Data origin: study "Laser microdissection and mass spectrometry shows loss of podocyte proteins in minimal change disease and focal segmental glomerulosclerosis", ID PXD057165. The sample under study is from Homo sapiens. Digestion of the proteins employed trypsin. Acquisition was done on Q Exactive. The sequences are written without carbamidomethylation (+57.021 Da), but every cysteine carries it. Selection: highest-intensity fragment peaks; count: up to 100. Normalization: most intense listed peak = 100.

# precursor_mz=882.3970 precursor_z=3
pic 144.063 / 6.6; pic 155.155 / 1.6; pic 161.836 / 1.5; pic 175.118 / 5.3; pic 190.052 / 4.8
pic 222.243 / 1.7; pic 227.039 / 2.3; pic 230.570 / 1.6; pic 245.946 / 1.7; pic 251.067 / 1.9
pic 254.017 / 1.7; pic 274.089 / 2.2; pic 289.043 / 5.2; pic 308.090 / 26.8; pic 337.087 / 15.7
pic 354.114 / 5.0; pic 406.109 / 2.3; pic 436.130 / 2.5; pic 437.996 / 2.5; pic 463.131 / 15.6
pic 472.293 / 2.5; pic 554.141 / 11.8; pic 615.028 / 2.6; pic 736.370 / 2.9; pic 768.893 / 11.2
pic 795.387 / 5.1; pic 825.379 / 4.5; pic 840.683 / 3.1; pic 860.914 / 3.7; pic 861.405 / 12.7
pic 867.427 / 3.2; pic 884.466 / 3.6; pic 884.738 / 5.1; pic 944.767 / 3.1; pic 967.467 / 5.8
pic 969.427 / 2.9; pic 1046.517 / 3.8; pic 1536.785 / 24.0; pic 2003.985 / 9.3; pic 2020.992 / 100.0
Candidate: (ac)-M(ox)M(ox)CGAPSATQPATAETQHIADQVR (90%)
Chemical formula: C106H173N33O40S3
Calculated mass: 2644.1680 Da
Precursor error: +0.5 ppm
Matched intensity: 47%
Protein: Cystatin-B (CSTB, P04080)
Location: 1-24
Protein's organism: Homo sapiens
Observed mass: 2644.169 Da
Assigned peaks: 175.118: y1, 190.052: b1, 337.087: b2, 436.130: int(M(ox)CGA), 554.141: b4, 768.893: y14^2, 1046.517: y20^2, 2020.992: y19